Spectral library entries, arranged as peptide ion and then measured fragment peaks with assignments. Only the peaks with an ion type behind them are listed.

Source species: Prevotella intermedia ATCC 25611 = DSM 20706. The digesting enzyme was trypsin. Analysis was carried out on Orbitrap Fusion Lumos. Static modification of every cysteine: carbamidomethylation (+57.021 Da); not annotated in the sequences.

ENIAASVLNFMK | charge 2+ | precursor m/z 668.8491
102.055,90[a1] 129.102,97[y1-H2O] 147.113,110[y1] 226.082,284[b2-H2O] 228.135,116[internal NI]
244.093,999[b2] 278.154,136[y2] 339.167,342[b3-H2O] 340.152,143[b3-NH3] 357.177,254[b3]
652.348,320[y5] 838.449,632[y7] 909.485,599[y8] 980.524,844[y9] 1093.605,174[y10]
Confidence in the match: very high

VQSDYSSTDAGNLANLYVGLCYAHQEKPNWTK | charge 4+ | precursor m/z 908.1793
129.102,337[y1-H2O] 136.075,559[Imm-Y] 159.091,140[Imm-W] 200.139,255[a2] 211.107,209[b2-NH3]
228.134,714[b2] 299.171,126[internal NLA] 355.197,121[internal EKP] 391.198,168[internal NLY] 434.240,164[y3]
645.335,602[y5] 781.361,122[y12 2+] 837.904,123[y13 2+] 866.416,687[y14 2+] 902.472,152[y7]
915.949,685[y15 2+] 983.397,144[b9] 997.482,999[y16 2+] 1030.527,157[y8] 1054.021,301[y17 2+]
1111.043,469[y18 2+] 1111.447,166[b11] 1138.059,203[y19-NH3 2+] 1146.561,729[y19 2+] 1167.582,226[y9]
1225.496,252[b12] 1288.637,142[y22 2+] 1561.727,161[y12] 1731.826,248[y14]
Confidence in the match: very high